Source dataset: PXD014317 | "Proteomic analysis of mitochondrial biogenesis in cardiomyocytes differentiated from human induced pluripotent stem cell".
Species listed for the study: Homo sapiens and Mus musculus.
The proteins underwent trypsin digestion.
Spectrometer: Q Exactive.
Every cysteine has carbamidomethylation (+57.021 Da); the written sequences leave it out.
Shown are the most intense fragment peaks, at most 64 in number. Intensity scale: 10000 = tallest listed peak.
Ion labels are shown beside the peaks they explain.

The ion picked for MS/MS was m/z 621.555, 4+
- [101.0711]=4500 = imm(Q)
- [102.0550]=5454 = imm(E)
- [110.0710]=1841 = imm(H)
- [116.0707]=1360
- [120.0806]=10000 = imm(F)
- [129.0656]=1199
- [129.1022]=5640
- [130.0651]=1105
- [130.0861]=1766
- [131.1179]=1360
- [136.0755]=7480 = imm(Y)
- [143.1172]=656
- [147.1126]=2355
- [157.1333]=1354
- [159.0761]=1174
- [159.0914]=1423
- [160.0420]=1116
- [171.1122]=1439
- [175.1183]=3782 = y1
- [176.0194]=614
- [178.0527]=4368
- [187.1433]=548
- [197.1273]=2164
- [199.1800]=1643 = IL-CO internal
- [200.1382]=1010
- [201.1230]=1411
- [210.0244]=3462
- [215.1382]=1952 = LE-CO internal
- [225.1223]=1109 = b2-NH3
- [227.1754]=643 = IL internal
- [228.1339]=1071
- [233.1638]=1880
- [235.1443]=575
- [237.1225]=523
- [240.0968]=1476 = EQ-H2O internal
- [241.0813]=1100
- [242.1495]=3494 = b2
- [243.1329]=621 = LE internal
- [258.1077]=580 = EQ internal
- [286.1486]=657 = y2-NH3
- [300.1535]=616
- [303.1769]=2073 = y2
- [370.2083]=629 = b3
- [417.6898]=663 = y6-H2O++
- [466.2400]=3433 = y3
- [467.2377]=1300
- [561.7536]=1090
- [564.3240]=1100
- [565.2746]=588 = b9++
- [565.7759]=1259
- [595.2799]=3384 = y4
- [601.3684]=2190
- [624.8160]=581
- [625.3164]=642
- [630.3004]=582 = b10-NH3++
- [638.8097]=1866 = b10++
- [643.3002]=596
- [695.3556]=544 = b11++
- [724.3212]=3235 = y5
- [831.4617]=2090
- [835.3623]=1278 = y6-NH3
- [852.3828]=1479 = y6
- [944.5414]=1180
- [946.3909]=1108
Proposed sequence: LQQLFNHTM(+15.99)FILEQEEYQR
Match probability: 0.99
Elemental formula: C111H167N29O34S
Calculated monoisotopic mass: 2482.1951 Da
Share of listed intensity explained: 54%
Bond coverage: 11 of 18
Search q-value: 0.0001
Measured neutral mass: 2482.191 Da